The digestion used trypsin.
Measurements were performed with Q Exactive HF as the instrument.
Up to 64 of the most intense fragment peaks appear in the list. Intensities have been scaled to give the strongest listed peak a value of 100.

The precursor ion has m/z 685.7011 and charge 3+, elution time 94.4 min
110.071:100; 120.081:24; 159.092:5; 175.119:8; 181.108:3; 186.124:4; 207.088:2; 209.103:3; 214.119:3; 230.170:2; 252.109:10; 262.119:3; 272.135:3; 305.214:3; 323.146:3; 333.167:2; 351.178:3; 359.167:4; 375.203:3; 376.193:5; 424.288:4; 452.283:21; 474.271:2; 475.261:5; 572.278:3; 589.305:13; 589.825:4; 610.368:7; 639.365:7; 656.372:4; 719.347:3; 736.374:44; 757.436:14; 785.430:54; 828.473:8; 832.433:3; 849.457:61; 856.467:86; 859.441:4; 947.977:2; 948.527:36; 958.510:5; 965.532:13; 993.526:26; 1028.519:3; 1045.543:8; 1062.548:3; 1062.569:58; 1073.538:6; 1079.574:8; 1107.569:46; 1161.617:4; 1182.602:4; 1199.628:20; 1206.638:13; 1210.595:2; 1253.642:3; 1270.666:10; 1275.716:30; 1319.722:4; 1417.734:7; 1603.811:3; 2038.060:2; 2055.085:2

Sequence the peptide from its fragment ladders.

For precursor m/z 685.7011 and charge 3+: neutral mass 2054.081 Da.

Here is the y series, read from the C-terminus and starting from water plus a proton (19.018):
y1 175.119: +156.101 = R
y3 376.193: +201.074 = a gap (could be N + S, in either order)
y4 475.261: +99.068 = V
y5 589.305: +114.044 = N
y6 736.374: +147.069 = F
y7 849.457: +113.083 = L/I
y8 948.527: +99.070 = V
y9 1062.569: +114.042 = N
y10 1199.628: +137.059 = H
y11 1270.666: +71.038 = A
y12 1417.734: +147.068 = F
y13 1603.811: +186.077 = W
Gap between the last y ion and the whole peptide (MH+): 451.28 = F with the terminal +304.21

b ladder (N-terminus first), start = proton (1.007):
b1 452.283: +451.276 = F with the terminal +304.21
b3 785.430: +333.147 = a gap (could be F + W, in either order)
b4 856.467: +71.037 = A
b5 993.526: +137.059 = H
b6 1107.569: +114.043 = N
b7 1206.638: +99.069 = V
b8 1319.722: +113.084 = L/I

Putting the steps together: (tmtpro)-FWFAHNVLFNV[201.074 Da]R. This is not a full sequence. L = Leu or Ile.

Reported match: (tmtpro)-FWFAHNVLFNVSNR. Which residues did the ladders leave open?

SN weighs 201.075, for the gap of 201.074.
Peptide mass: 2054.081 Da (calculated).

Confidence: secure
Assigned peaks:
m/z 110.07: imm(H)
m/z 120.08: imm(F)
m/z 159.09: imm(W)
m/z 175.12: y(1)
m/z 181.11: int AH-CO
m/z 186.12: int NV-CO
m/z 209.10: int AH
m/z 214.12: int NV
m/z 252.11: int HN
m/z 262.12: int FN
m/z 272.14: y(2)-NH3
m/z 305.21: tag ion
m/z 323.15: int AHN
m/z 351.18: int HNV
m/z 359.17: y(3)-NH3
m/z 375.20: int LFN
m/z 376.19: y(3)
m/z 424.29: a(1)
m/z 452.28: b(1)
m/z 474.27: int NVLF
m/z 475.26: y(4)
m/z 572.28: y(5)-NH3
m/z 589.31: y(5)
m/z 610.37: a(2)
m/z 719.35: y(6)-NH3
m/z 736.37: y(6)
m/z 757.44: a(3)
m/z 785.43: b(3)
m/z 828.47: a(4)
m/z 832.43: y(7)-NH3
m/z 849.46: y(7)
m/z 856.47: b(4)
m/z 948.53: y(8)
m/z 965.53: a(5)
m/z 993.53: b(5)
m/z 1045.54: y(9)-NH3
m/z 1062.57: y(9)
m/z 1079.57: a(6)
m/z 1107.57: b(6)
m/z 1182.60: y(10)-NH3
m/z 1199.63: y(10)
m/z 1206.64: b(7)
m/z 1253.64: y(11)-NH3
m/z 1270.67: y(11)
m/z 1319.72: b(8)
m/z 1417.73: y(12)
m/z 1603.81: y(13)
m/z 2055.09: p